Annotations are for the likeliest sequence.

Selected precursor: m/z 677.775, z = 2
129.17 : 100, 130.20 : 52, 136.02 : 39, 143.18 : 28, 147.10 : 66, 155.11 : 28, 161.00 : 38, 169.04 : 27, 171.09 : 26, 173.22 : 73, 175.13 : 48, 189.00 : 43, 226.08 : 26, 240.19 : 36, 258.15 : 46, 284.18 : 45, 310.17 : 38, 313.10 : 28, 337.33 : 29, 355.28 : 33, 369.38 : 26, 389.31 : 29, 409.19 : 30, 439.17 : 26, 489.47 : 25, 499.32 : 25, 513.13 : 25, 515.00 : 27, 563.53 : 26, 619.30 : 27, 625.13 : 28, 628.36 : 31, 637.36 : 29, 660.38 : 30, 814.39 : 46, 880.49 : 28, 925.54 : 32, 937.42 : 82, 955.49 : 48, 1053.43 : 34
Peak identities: 147.10 -> y1 +K, 310.17 -> y2 +Y, 439.17 -> y3 +E, 1053.43 -> y9, 189.00 -> b2 +TS, 129.17 -> y1-H2O, 637.36 -> y5-H3PO4, 955.49 -> y9-H3PO4, 171.09 -> b2-H2O, 284.18 -> b3-H2O, 161.00 -> a2, 628.36 -> p-H3PO4^2, 136.02 -> imm. Y
Proposed sequence: TSIGSSSS[Phospho]EEYK
Conf.: outside chance
Alternatives: TSIGS[Phospho]SSSEEYK (outside chance); TSIGSS[Phospho]SSEEYK (outside chance); TSIGSSS[Phospho]SEEYK (outside chance)
The site of the modification is ambiguous.
Source protein: Protein piccolo (Pclo, Q9QYX7)
Location: 1466-1477
Measured neutral mass: 1353.535 Da

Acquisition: Sample from Mus musculus. Tandem mass spectra were obtained on Orbitrap Fusion Lumos. Fragment masses are of low resolution, good to about 0.5 m/z.